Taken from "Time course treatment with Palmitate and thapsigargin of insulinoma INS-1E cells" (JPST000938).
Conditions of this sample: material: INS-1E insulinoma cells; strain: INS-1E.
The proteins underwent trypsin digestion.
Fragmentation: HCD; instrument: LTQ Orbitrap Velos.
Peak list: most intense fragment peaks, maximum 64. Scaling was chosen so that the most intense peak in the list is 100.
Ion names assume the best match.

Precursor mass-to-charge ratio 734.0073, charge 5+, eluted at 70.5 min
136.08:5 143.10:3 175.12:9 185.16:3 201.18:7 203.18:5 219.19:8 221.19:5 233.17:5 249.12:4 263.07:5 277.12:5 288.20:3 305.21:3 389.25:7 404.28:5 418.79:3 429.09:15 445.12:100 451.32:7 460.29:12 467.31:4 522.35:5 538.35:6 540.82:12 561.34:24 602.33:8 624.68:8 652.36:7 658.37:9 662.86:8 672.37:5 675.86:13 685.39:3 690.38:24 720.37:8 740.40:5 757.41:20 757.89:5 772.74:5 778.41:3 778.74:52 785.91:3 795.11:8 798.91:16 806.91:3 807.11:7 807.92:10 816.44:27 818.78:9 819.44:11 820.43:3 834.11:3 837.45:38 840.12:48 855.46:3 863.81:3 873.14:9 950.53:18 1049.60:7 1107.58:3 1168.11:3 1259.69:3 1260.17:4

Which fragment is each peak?
175.12 y1 +R, 288.20 y2 +L, 389.25 y3 +T, 460.29 y4 +A, 561.34 y5 +T, 690.38 y6 +E, 837.45 y7 +F, 950.53 y8 +L, 1049.60 y9 +V, 404.28 b1 +(itraq8)-V, 418.79 b2(2+) +K(itraq8), 540.82 b4(2+) +ED, 662.86 b6(2+) +ED, 720.37 b7(2+) +D, 624.68 b8(3+) +K(itraq8), 658.37 b9(3+) +T, 740.40 b11(3+) +VM(ox), 778.74 b12(3+) +D, 816.44 b13(3+) +L, 1259.69 b14(2+) +A, 840.12 b14(3+), 873.14 b15(3+) +V, 672.37 y6-H2O, 819.44 y7-H2O, 249.12 int. FE-CO, 263.07 int. M(ox)D, 277.12 int. FE, 305.21 intact tag, 820.43 y7-H2O+i, 1260.17 b14(2+)+i

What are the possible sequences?
(itraq8)-VK(itraq8)EDEDDK(itraq8)TVM(ox)DLAVVLFETATLR (prob. 99%)

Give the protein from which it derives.
Endoplasmin (Hsp90b1, Q66HD0, Rattus norvegicus), residues 701 to 724.

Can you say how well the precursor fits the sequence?
The m/z should be 734.0073 in theory, so the error is 0.0 ppm.

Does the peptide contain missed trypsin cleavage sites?
Yes, 2; the enzyme did not cut after K2 and K8.

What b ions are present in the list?
b1, b2, b4, b6, b7, b8, b9, b11, b12, b13, b14 and b15.